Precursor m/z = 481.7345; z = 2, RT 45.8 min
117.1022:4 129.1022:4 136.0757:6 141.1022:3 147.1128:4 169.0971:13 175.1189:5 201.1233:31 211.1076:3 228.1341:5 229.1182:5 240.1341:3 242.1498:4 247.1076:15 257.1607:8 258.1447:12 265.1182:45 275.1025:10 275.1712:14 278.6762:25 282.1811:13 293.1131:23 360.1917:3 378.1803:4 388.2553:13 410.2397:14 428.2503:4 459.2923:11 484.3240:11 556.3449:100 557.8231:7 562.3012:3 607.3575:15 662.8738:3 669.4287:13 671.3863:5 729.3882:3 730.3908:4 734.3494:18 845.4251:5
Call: DIGDALC[+57.0215]AK
Probability correct: 99%
Modifications: carbamidomethylation on C7
Molecular formula: C39H67N11O15S
Matched intensity: 17%
Backbone bonds with an ion: 4 of 8
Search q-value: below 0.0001
Residues the ladder does not order: D1-I2, G3-D4, A5-L6, C7-A8
Peak identities: 129.10 [y1-H2O] | 147.11 [y1] | 201.12 [a2] | 211.11 [b2-H2O] | 229.12 [b2] | 258.14 [a3] | 378.18 [y3] | 562.30 [y5] | 734.35 [y7]

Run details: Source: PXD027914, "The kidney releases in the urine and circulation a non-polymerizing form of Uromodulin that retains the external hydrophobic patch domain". Conditions of this sample: organism: Homo sapiens; method: Orbitrap Fusion Lumos, trypsin digest, EThcD. Proteins were proteolysed with trypsin. Which fragmentation method? HCD.